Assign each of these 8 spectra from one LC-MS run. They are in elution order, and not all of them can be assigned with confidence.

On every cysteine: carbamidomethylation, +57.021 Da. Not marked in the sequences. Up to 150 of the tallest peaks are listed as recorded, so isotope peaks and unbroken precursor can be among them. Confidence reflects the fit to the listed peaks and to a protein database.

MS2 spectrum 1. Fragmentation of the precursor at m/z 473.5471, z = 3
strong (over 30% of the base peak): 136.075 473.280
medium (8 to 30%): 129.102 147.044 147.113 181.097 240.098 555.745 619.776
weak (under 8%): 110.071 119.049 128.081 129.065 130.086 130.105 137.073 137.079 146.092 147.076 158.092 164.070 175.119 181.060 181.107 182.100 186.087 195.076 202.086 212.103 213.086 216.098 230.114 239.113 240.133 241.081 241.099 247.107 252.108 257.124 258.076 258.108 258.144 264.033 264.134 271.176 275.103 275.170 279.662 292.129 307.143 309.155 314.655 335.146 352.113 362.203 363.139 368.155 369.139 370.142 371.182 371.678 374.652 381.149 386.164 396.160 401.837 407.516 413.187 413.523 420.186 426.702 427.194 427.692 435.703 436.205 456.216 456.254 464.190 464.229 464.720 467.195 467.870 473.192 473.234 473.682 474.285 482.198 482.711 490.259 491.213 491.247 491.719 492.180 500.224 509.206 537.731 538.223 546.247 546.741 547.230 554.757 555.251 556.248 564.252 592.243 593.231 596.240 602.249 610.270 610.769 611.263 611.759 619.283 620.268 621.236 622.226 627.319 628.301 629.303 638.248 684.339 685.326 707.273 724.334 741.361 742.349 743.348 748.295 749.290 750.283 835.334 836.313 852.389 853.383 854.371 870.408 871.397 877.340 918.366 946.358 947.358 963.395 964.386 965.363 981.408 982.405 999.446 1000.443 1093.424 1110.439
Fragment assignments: 147.113 y1 +K; 275.170 y2 +Q; 362.203 y3 +S; 491.247 y4 +Q(+0.98); 628.301 y5 +H; 314.655 y5++; 685.326 y6 +G; 742.349 y7 +G; 371.678 y7++; 870.408 y8 +Q; 435.703 y8++; 999.446 y9 +E; 500.224 y9++; 564.252 y10++ +Q; 292.129 b2 +YQ; 420.186 b3 +Q; 129.102 y1-H2O; 130.086 y1-NH3; 258.144 y2-NH3; 473.234 y4-H2O; 724.334 y7-H2O; 852.389 y8-H2O; 853.383 y8-NH3; 426.702 y8-H2O++; 427.194 y8-NH3++; 491.213 y9-H2O++; 491.719 y9-NH3++; 555.251 y10-H2O++; 555.745 y10-NH3++; 619.283 y11-H2O++; 619.776 y11-NH3++; 275.103 b2-NH3; 264.134 a2; 467.870 prec-NH3+++; 158.092 int QG-CO; 186.087 int QG; 216.098 int SQ; 230.114 int QE-CO; 240.098 int QE-H2O; 252.108 int GGH; 257.124 int QQ; 258.108 int QE; 368.155 int QQE-H2O; 381.149 int GGHQ(+0.98); 386.164 int QQE; 482.198 int HQ(+0.98)SQ; 110.071 immonium H; 136.075 immonium Y; 130.105 y1-H2O isotope; 137.079 immonium Y isotope; 241.099 int QE-H2O isotope; 427.692 y8-NH3++ isotope; 436.205 y8++ isotope; 556.248 y10-NH3++ isotope; 629.303 y5 isotope; 743.348 y7 isotope; 1000.443 y9 isotope
First choice: YQQEQGGHQ(+0.98)SQK
How sure: 0.90
Also possible: YQQEQ(+0.98)GGHQSQK (0.05)
The site of the modification is ambiguous.
Elemental formula: C58H87N19O23 | Monoisotopic mass: 1417.6222 Da | Share of listed intensity explained: 55% | Protein: Glycinin G1 (GY1, P04776)

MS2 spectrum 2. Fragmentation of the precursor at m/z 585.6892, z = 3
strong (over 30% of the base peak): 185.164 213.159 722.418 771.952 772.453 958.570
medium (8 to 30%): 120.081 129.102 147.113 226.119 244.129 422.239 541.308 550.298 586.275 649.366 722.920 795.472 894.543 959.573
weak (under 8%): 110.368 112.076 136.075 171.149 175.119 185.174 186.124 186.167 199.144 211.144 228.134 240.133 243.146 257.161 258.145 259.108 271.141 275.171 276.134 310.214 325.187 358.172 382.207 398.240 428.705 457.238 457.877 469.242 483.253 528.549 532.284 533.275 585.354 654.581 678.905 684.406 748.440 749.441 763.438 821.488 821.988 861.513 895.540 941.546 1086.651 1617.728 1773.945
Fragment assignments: 147.113 y1 +K; 275.171 y2 +Q; 422.239 y3 +F; 550.298 y4 +Q; 649.366 y5 +V; 325.187 y5++; 748.440 y6 +V; 861.513 y7 +L; 958.570 y8 +P; 678.905 y11++ +K(+27.99)NK; 722.418 y12++ +S; 771.952 y13++ +V; 821.488 y14++ +V; 213.159 b2 +LV; 894.543 b8; 129.102 y1-H2O; 257.161 y2-H2O; 258.145 y2-NH3; 532.284 y4-H2O; 533.275 y4-NH3; 941.546 y8-NH3; 763.438 y13-NH3++; 185.164 a2; 171.149 int VV-CO; 199.144 int VV; 211.144 int PL; 226.119 int SK(+27.99)-H2O; 228.134 int VQ; 243.146 int NK; 244.129 int SK(+27.99); 271.141 int K(+27.99)N; 276.134 int QF; 310.214 int PLV; 358.172 int SK(+27.99)N; 457.238 int VSK(+27.99)N; 684.406 int PLVVQF; 120.081 immonium F; 186.167 a2 isotope; 722.920 y12++ isotope; 749.441 y6 isotope; 772.453 y13++ isotope; 821.988 y14++ isotope; 895.540 b8 isotope; 959.573 y8 isotope
First choice: LVVSK(+27.99)NKPLVVQFQK
How sure: 0.75
Also possible: LVVSKNK(+27.99)PLVVQFQK (0.15)
The site of the modification is ambiguous.

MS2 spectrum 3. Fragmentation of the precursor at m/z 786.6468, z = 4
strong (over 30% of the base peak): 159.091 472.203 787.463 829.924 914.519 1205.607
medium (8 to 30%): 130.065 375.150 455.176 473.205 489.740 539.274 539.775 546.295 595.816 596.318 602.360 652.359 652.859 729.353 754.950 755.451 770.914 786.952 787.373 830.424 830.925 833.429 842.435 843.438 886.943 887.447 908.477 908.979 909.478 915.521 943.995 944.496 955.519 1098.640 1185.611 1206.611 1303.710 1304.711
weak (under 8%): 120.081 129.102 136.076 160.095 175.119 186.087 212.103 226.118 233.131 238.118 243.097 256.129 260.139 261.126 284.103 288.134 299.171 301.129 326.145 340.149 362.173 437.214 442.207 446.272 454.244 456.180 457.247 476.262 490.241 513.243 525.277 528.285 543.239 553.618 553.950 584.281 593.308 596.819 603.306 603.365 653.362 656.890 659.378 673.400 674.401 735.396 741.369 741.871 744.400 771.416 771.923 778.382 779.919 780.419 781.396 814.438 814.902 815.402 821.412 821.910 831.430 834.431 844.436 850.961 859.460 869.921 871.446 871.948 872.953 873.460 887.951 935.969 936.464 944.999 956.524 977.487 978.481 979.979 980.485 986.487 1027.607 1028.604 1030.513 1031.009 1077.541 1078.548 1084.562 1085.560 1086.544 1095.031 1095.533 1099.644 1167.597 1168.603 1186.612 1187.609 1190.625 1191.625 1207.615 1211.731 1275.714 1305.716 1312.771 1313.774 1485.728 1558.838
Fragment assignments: 175.119 y1 +R; 446.272 y4 +ALS; 602.360 y6 +GV; 673.400 y7 +A; 833.429 y8 +C; 1205.607 y11 +PFQ; 603.306 y11++; 781.396 y14++ +NNK; 829.924 y15++ +P; 553.618 y15+++; 886.943 y16++ +N; 979.979 y17++ +W; 1030.513 y18++ +T; 1095.031 y19++ +E; 729.353 b7; 842.435 b8 +L; 955.519 b9 +I; 1084.562 b10 +E; 1185.611 b11 +T; 593.308 b11++; 1485.728 b13 +WN; 821.412 y15-NH3++; 1167.597 b11-H2O; 814.438 a8; 299.171 int AGVA; 326.145 int NPN; 454.244 int PNNK; 120.081 immonium F; 159.091 immonium W; 160.095 immonium W isotope; 553.950 y15+++ isotope; 603.365 y6 isotope; 674.401 y7 isotope; 821.910 y15-NH3++ isotope; 830.424 y15++ isotope; 830.925 y15++ 2nd isotope; 831.430 y15++ 3rd isotope; 834.431 y8 isotope; 843.438 b8 isotope; 844.436 b8 2nd isotope; 887.447 y16++ isotope; 887.951 y16++ 2nd isotope; 956.524 b9 isotope; 980.485 y17++ isotope; 1031.009 y18++ isotope; 1085.560 b10 isotope; 1095.533 y19++ isotope; 1168.603 b11-H2O isotope; 1186.612 b11 isotope; 1187.609 b11 2nd isotope; 1206.611 y11 isotope; 1207.615 y11 2nd isotope
First choice: RIESEGGLIETWNPNNKPFQCAGVALSR
How sure: 0.99
Elemental formula: C136H215N41O43S | Monoisotopic mass: 3142.5618 Da | Share of listed intensity explained: 32% | Protein: Glycinin G1 (GY1, P04776) | Specificity: one end was not made by the enzyme

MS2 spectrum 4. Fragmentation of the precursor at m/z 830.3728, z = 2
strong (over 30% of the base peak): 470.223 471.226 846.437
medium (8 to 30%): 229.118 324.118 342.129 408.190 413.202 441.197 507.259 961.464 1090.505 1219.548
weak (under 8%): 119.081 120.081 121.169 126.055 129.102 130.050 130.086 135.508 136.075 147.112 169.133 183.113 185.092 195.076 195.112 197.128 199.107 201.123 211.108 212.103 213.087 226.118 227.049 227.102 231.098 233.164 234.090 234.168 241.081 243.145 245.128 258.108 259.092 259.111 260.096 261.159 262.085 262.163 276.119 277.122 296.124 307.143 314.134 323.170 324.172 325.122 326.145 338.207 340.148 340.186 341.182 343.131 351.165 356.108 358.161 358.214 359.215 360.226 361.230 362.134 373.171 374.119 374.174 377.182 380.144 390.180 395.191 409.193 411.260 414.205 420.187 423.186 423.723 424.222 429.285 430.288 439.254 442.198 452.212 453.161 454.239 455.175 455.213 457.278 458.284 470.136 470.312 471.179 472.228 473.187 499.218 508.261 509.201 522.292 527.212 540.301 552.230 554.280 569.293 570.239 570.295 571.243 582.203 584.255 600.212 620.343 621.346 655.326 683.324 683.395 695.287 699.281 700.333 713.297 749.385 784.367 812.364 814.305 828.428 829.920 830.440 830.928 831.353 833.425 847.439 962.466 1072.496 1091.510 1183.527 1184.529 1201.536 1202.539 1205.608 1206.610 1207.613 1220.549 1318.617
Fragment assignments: 147.112 y1 +K; 307.143 y2 +C; 408.190 y3 +T; 507.259 y4 +V; 620.343 y5 +L; 749.385 y6 +E; 846.437 y7 +P; 423.723 y7++; 961.464 y8 +D; 1090.505 y9 +E; 1219.548 y10 +E; 1318.617 y11 +V; 213.087 b2 +ET(-18.01); 342.129 b3 +E; 441.197 b4 +V; 570.239 b5 +E; 699.281 b6 +E; 814.305 b7 +D; 129.102 y1-H2O; 130.086 y1-NH3; 390.180 y3-H2O; 828.428 y7-H2O; 1072.496 y9-H2O; 1201.536 y10-H2O; 195.076 b2-H2O; 324.118 b3-H2O; 423.186 b4-H2O; 552.230 b5-H2O; 185.092 a2; 314.134 a3; 413.202 a4; 183.113 int VT-H2O; 199.107 int PE-CO; 201.123 int VT; 211.108 int EV-H2O; 227.102 int PE; 229.118 int EV; 231.098 int EE-CO; 234.090 int TC-CO; 241.081 int EE-H2O; 259.092 int EE; 262.085 int TC; 340.148 int EVE-H2O; 340.186 int PEL; 356.108 int EED-H2O; 358.161 int EVE; 374.119 int EED; 439.254 int PELV; 455.213 int DPEL; 473.187 int VEED; 540.301 int PELVT; 700.333 int PELVTC; 260.096 int EE isotope; 325.122 b3-H2O isotope; 343.131 b3 isotope; 409.193 y3 isotope; 414.205 a4 isotope; 424.222 y7++ isotope; 442.198 b4 isotope; 508.261 y4 isotope; 571.243 b5 isotope; 621.346 y5 isotope; 847.439 y7 isotope; 962.466 y8 isotope; 1091.510 y9 isotope; 1202.539 y10-H2O isotope; 1220.549 y10 isotope
First choice: ET(-18.01)EVEEDPELVTCK
How sure: 0.65
Also possible: E(-18.01)TEVEEDPELVTCK (0.25); none of these (0.10)
The site of the modification is ambiguous.

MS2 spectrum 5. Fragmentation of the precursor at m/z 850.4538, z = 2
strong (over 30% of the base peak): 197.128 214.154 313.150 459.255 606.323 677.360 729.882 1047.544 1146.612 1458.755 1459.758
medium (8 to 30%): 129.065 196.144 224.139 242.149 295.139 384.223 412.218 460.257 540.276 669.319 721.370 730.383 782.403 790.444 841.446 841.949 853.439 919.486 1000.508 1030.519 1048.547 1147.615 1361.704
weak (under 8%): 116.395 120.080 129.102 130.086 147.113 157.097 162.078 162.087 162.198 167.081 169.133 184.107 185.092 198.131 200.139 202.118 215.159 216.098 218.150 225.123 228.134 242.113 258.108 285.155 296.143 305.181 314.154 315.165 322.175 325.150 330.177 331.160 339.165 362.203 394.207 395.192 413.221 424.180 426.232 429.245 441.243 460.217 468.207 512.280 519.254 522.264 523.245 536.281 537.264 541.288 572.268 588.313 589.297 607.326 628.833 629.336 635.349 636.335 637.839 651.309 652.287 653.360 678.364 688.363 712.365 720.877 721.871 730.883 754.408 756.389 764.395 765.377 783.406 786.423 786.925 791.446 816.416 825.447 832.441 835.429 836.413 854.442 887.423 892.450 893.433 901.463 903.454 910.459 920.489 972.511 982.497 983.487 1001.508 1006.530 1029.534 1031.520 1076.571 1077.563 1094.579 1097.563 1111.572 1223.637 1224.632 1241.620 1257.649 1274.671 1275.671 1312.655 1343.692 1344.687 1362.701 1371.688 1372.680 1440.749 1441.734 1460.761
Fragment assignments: 147.113 y1 +K; 218.150 y2 +A; 305.181 y3 +S; 362.203 y4 +G; 459.255 y5 +P; 606.323 y6 +F; 677.360 y7 +A; 790.444 y8 +L; 919.486 y9 +E; 1047.544 y10 +Q; 1146.612 y11 +V; 1274.671 y12 +Q; 637.839 y12++; 1361.704 y13 +S; 1458.755 y14 +P; 729.882 y14++; 786.423 y15++ +I; 242.149 b2 +QI; 426.232 b4 +PS; 653.360 b6 +QV; 910.459 b8 +QE; 1094.579 b10 +LA; 129.102 y1-H2O; 130.086 y1-NH3; 200.139 y2-H2O; 441.243 y5-H2O; 588.313 y6-H2O; 589.297 y6-NH3; 1029.534 y10-H2O; 1030.519 y10-NH3; 1257.649 y12-NH3; 628.833 y12-H2O++; 1343.692 y13-H2O; 1440.749 y14-H2O; 1441.734 y14-NH3; 720.877 y14-H2O++; 721.370 y14-NH3++; 224.139 b2-H2O; 225.123 b2-NH3; 322.175 b3-NH3; 536.281 b5-H2O; 537.264 b5-NH3; 635.349 b6-H2O; 636.335 b6-NH3; 764.395 b7-NH3; 892.450 b8-H2O; 893.433 b8-NH3; 1076.571 b10-H2O; 1223.637 b11-H2O; 214.154 a2; 841.446 prec-H2O++; 157.097 int PS-CO; 167.081 int PS-H2O; 185.092 int PS; 216.098 int SQ; 228.134 int QV; 242.113 int PGS; 258.108 int QE; 295.139 int PSQ-H2O; 313.150 int PSQ; 315.165 int SQV; 412.218 int PSQV; 540.276 int PSQVQ; 669.319 int PSQVQE; 120.080 immonium F; 215.159 a2 isotope; 296.143 int PSQ-H2O isotope; 314.154 int PSQ isotope; 413.221 int PSQV isotope; 460.257 y5 isotope; 607.326 y6 isotope; 629.336 y12-H2O++ isotope; 678.364 y7 isotope; 721.871 y14-NH3++ isotope; 730.383 y14++ isotope; 730.883 y14++ 2nd isotope; 786.925 y15++ isotope; 791.446 y8 isotope; 841.949 prec-H2O++ isotope; 920.489 y9 isotope; 1031.520 y10-NH3 isotope; 1048.547 y10 isotope; 1147.615 y11 isotope; 1224.632 b11-H2O isotope; 1275.671 y12 isotope; 1344.687 y13-H2O isotope; 1362.701 y13 isotope; 1459.758 y14 isotope; 1460.761 y14 2nd isotope
First choice: QIPSQVQELAFPGSAK
How sure: 0.99
Elemental formula: C76H122N20O24 | Monoisotopic mass: 1698.8941 Da | Share of listed intensity explained: 81% | Specificity: one end was not made by the enzyme

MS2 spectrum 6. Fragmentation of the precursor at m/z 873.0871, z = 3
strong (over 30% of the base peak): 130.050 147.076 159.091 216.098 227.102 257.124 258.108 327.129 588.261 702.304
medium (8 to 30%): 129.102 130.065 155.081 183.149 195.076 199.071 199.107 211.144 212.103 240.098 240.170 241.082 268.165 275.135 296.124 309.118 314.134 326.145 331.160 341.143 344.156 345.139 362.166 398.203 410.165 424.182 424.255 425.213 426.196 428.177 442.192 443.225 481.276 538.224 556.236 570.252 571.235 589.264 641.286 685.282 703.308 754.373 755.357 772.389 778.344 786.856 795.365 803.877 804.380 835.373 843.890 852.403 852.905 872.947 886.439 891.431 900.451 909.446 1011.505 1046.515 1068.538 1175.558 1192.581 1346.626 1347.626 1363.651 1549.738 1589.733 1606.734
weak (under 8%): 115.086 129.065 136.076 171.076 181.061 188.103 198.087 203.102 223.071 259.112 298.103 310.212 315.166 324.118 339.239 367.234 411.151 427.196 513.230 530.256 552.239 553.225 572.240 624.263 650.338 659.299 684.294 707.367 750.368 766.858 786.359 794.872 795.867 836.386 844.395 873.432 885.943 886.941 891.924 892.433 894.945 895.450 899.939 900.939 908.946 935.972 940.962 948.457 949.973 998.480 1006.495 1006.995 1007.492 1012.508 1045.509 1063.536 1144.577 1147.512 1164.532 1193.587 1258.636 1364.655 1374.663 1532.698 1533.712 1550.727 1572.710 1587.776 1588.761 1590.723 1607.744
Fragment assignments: 147.076 y1 +Q; 275.135 y2 +Q; 362.166 y3 +S; 588.261 y5 +PE; 702.304 y6 +N; 1011.505 y9 +PLV; 1068.538 y10 +G; 216.098 b2 +QS; 344.156 b3 +Q; 443.225 b4 +V; 530.256 b5 +S; 659.299 b6 +E; 772.389 b7 +L; 1063.536 b9 +KY; 1192.581 b10 +E; 1363.651 b12 +GN; 1549.738 b13 +W; 1606.734 b14 +G; 803.877 b14++; 852.403 b15++ +P; 908.946 b16++ +L; 129.065 y1-H2O; 130.050 y1-NH3; 257.124 y2-H2O; 258.108 y2-NH3; 345.139 y3-NH3; 570.252 y5-H2O; 571.235 y5-NH3; 684.294 y6-H2O; 685.282 y6-NH3; 198.087 b2-H2O; 199.071 b2-NH3; 326.145 b3-H2O; 327.129 b3-NH3; 425.213 b4-H2O; 426.196 b4-NH3; 513.230 b5-NH3; 641.286 b6-H2O; 754.373 b7-H2O; 755.357 b7-NH3; 1046.515 b9-NH3; 1175.558 b10-NH3; 1346.626 b12-NH3; 1532.698 b13-NH3; 766.858 b13-NH3++; 1589.733 b14-NH3; 794.872 b14-H2O++; 795.365 b14-NH3++; 843.890 b15-NH3++; 899.939 b16-H2O++; 1006.495 b18-H2O++; 188.103 a2; 155.081 int GP; 183.149 int PL-CO; 199.107 int PE-CO; 211.144 int PL; 212.103 int NP; 227.102 int PE; 268.165 int GPL; 296.124 int PES-H2O; 310.212 int PLV; 314.134 int PES; 315.166 int SQV; 341.143 int NPE; 367.234 int GPLV; 424.255 int PLVN; 428.177 int NPES; 442.192 int PESQ; 136.076 immonium Y; 159.091 immonium W; 259.112 y2-NH3 isotope; 427.196 b4-NH3 isotope; 572.240 y5-NH3 isotope; 589.264 y5 isotope; 703.308 y6 isotope; 795.867 b14-NH3++ isotope; 804.380 b14++ isotope; 844.395 b15-NH3++ isotope; 852.905 b15++ isotope; 909.446 b16++ isotope; 1006.995 b18-H2O++ isotope; 1007.492 b18-H2O++ 2nd isotope; 1012.508 y9 isotope; 1193.587 b10 isotope; 1347.626 b12-NH3 isotope; 1364.655 b12 isotope; 1533.712 b13-NH3 isotope; 1590.723 b14-NH3 isotope; 1607.744 b14 isotope
First choice: QSQVSELKYEGNWGPLVNPESQQ
How sure: 0.99
Elemental formula: C114H173N31O40 | Monoisotopic mass: 2616.2456 Da | Share of listed intensity explained: 74% | Protein: Glycinin G4 (GY4, P02858) | Specificity: one end was not made by the enzyme

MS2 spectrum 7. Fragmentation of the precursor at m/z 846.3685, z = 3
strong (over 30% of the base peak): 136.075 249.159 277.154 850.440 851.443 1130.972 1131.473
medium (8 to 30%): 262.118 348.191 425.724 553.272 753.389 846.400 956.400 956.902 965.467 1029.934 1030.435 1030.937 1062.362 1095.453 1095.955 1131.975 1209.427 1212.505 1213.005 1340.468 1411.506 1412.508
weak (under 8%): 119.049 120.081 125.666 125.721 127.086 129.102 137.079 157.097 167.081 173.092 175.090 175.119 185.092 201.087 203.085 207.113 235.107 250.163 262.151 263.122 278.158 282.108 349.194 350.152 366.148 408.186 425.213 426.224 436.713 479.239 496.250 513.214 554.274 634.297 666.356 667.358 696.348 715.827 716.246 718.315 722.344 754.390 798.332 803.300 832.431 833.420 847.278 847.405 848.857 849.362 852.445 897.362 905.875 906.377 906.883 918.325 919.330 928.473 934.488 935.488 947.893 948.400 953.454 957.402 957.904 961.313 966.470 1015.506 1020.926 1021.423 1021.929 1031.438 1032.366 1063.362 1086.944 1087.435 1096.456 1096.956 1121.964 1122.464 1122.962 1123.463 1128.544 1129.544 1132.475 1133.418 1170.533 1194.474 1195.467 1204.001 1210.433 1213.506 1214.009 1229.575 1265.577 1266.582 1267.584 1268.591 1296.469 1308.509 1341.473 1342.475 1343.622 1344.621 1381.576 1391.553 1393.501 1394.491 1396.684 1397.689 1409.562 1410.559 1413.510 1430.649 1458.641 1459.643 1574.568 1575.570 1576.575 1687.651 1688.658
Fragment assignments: 175.119 y1 +R; 262.151 y2 +S; 425.213 y3 +Y; 496.250 y4 +A; 553.272 y5 +G; 666.356 y6 +I; 753.389 y7 +S; 850.440 y8 +P; 425.724 y8++; 965.467 y9 +D; 1229.575 y11 +TY; 1343.622 y12 +N; 1458.641 y13 +D; 798.332 y14++ +D(+21.98); 848.857 y15++ +T; 905.875 y16++ +N; 956.400 y17++ +T; 1029.934 y18++ +F; 1095.453 y19++ +M; 1130.972 y20++ +A; 1212.505 y21++ +Y; 277.154 b2 +IY; 348.191 b3 +A; 1194.474 b10; 1308.509 b11 +N; 1409.562 b12 +T; 1687.651 b14 +YD; 408.186 y3-NH3; 832.431 y8-H2O; 833.420 y8-NH3; 897.362 y16-NH3++; 947.893 y17-NH3++; 1020.926 y18-H2O++; 1086.944 y19-NH3++; 1121.964 y20-H2O++; 1122.464 y20-NH3++; 1204.001 y21-NH3++; 1391.553 b12-H2O; 249.159 a2; 1381.576 a12; 157.097 int PS-CO; 167.081 int PS-H2O; 175.090 int AM-CO; 185.092 int PS; 203.085 int AM; 207.113 int YA-CO; 235.107 int YA; 350.152 int AMF; 366.148 int YAM; 513.214 int YAMF; 120.081 immonium F; 136.075 immonium Y; 137.079 immonium Y isotope; 250.163 a2 isotope; 278.158 b2 isotope; 349.194 b3 isotope; 426.224 y8++ isotope; 554.274 y5 isotope; 667.358 y6 isotope; 754.390 y7 isotope; 849.362 y15++ isotope; 851.443 y8 isotope; 852.445 y8 2nd isotope; 906.377 y16++ isotope; 906.883 y16++ 2nd isotope; 948.400 y17-NH3++ isotope; 956.902 y17++ isotope; 957.402 y17++ 2nd isotope; 957.904 y17++ 3rd isotope; 966.470 y9 isotope; 1021.423 y18-H2O++ isotope; 1021.929 y18-H2O++ 2nd isotope; 1030.435 y18++ isotope; 1030.937 y18++ 2nd isotope; 1031.438 y18++ 3rd isotope; 1095.955 y19++ isotope; 1096.456 y19++ 2nd isotope; 1096.956 y19++ 3rd isotope; 1122.962 y20-NH3++ isotope; 1123.463 y20-NH3++ 2nd isotope; 1131.473 y20++ isotope; 1131.975 y20++ 2nd isotope; 1132.475 y20++ 3rd isotope; 1195.467 b10 isotope; 1213.005 y21++ isotope; 1213.506 y21++ 2nd isotope; 1214.009 y21++ 3rd isotope; 1344.621 y12 isotope; 1410.559 b12 isotope; 1459.643 y13 isotope; 1688.658 b14 isotope
First choice: IYAMFTNTDDNTYDPSIGAYSR + a sodium ion in place of a proton (+21.982 Da) (site open)
How sure: 0.90

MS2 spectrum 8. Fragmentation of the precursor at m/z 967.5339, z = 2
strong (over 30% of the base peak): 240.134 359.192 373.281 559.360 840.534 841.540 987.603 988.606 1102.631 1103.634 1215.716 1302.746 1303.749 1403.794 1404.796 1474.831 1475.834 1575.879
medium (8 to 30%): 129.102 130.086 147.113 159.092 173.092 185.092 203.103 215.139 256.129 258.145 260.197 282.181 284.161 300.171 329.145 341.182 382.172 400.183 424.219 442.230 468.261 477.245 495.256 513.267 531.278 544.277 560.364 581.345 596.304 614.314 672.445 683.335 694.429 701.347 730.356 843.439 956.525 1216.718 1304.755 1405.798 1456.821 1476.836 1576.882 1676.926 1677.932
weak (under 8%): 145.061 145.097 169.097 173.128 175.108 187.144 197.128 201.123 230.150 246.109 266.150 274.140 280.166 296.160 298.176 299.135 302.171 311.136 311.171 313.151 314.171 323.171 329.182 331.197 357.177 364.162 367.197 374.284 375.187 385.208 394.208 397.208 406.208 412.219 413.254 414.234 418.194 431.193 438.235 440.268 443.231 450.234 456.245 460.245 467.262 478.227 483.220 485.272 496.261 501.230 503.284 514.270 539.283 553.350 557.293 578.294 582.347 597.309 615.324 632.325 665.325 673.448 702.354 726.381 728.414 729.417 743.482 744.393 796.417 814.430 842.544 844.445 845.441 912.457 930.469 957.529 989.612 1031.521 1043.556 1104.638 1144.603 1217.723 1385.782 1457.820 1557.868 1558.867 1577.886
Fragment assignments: 147.113 y1 +K; 260.197 y2 +L; 373.281 y3 +L; 559.360 y4 +W; 672.445 y5 +L; 743.482 y6 +A; 840.534 y7 +P; 987.603 y8 +F; 1102.631 y9 +D; 1215.716 y10 +L; 1302.746 y11 +S; 1403.794 y12 +T; 1474.831 y13 +A; 1575.879 y14 +T; 1676.926 y15 +T; 145.061 b2 +GS; 258.145 b3 +I; 359.192 b4 +T; 460.245 b5 +T; 531.278 b6 +A; 632.325 b7 +T; 129.102 y1-H2O; 130.086 y1-NH3; 1385.782 y12-H2O; 1456.821 y13-H2O; 1557.868 y14-H2O; 240.134 b3-H2O; 341.182 b4-H2O; 442.230 b5-H2O; 513.267 b6-H2O; 614.314 b7-H2O; 701.347 b8-H2O; 814.430 b9-H2O; 230.150 a3; 331.197 a4; 503.284 a6; 145.097 int TA-CO; 169.097 int PA; 173.092 int TA; 173.128 int SI-CO; 175.108 int TT-CO; 185.092 int TT-H2O; 187.144 int IT-CO; 197.128 int IT-H2O; 201.123 int SI; 203.103 int TT; 215.139 int IT; 256.129 int TTA-H2O; 274.140 int TTA; 282.181 int PAL; 284.161 int SIT-H2O; 300.171 int LW; 302.171 int SIT; 375.187 int TTAT; 413.254 int LWL; 431.193 int DFPA; 468.261 int PALW; 581.345 int PALWL; 694.429 int PALWLL; 159.092 immonium W; 374.284 y3 isotope; 443.231 b5-H2O isotope; 514.270 b6-H2O isotope; 560.364 y4 isotope; 582.347 int PALWL isotope; 673.448 y5 isotope; 702.354 b8-H2O isotope; 841.540 y7 isotope; 842.544 y7 2nd isotope; 988.606 y8 isotope; 989.612 y8 2nd isotope; 1103.634 y9 isotope; 1104.638 y9 2nd isotope; 1216.718 y10 isotope; 1217.723 y10 2nd isotope; 1303.749 y11 isotope; 1304.755 y11 2nd isotope; 1404.796 y12 isotope; 1405.798 y12 2nd isotope; 1457.820 y13-H2O isotope; 1475.834 y13 isotope; 1476.836 y13 2nd isotope; 1558.867 y14-H2O isotope; 1576.882 y14 isotope; 1577.886 y14 2nd isotope; 1677.932 y15 isotope
First choice: GSITTATSLDFPALWLLK
How sure: 0.99
Elemental formula: C91H144N20O26 | Monoisotopic mass: 1933.0561 Da | Share of listed intensity explained: 79% | Protein: Glycinin G2 (GY2, P04405) | Specificity: one end was not made by the enzyme

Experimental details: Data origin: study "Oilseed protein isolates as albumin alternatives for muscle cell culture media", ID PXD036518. Alkaline extraction (pH 12.5), acid precipitation (pH 4.5), resolubilization at pH 7.2, 3 kDa ultrafiltration; DTT/IAA, S-trap trypsin digestion; nanoLC C18 100-min gradient, Orbitrap Exploris 480 DDA. Sample conditions: organism: Glycine max; material: soybean protein isolate; extract: alkaline extraction, acid precipitation, soluble at pH 7.2, ultrafiltration 3 kDa. Protease for the digest: trypsin. Fragment spectra were generated by HCD and measured on Orbitrap Exploris 480.